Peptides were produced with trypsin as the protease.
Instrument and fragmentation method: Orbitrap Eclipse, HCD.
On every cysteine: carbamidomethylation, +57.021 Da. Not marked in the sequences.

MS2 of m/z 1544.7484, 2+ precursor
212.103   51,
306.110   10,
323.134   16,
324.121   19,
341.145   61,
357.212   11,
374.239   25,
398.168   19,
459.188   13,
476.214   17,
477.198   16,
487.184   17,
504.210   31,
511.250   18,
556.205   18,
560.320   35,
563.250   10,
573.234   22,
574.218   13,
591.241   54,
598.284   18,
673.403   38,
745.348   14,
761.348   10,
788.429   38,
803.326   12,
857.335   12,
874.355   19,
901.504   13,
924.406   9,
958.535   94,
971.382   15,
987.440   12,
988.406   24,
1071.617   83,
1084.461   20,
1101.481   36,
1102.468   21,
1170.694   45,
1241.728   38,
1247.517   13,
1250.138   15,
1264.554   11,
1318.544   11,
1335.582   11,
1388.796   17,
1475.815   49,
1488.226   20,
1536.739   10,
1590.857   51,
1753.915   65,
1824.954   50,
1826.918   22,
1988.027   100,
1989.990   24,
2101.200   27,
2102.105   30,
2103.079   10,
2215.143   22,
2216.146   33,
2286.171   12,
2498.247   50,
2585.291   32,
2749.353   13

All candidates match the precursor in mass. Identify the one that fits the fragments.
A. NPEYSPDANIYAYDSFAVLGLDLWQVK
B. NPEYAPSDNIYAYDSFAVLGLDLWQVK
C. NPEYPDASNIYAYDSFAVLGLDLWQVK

A, NPEYSPDANIYAYDSFAVLGLDLWQVK.

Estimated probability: 99%
Peak identities: 1988.027 [y17], 958.535 [y8], 1071.617 [y9], 1753.915 [y15], 341.145 [b3], 591.241 [b5], 1590.857 [y14], 212.103 [b2], 1824.954 [y16], 2498.247 [y22], 1475.815 [y13], 1170.694 [y10], 788.429 [y6], 673.403 [y5], 1241.728 [y11], 1101.481 [b10], 560.320 [y4], 2216.146 [y19 isotope], 2585.291 [y23], 504.210 [b4], 374.239 [y3], 988.406 [b9], 573.234 [b5-H2O], 2215.143 [y19], 1084.461 [b10-NH3], 398.168 [int. YAY], 874.355 [b8], 324.121 [b3-NH3], 511.250 [int. PDANI], 487.184 [b4-NH3], 476.214 [a4], 1388.796 [y12], 477.198 [int. PEYS], 323.134 [b3-H2O], 971.382 [b9-NH3], 574.218 [b5-NH3], 1247.517 [b11-NH3], 901.504 [y7], 857.335 [b8-NH3], 803.326 [b7], 2286.171 [y20], 357.212 [y3-NH3], 1318.544 [b12-NH3], 1335.582 [b12], 1264.554 [b11], 563.250 [a5]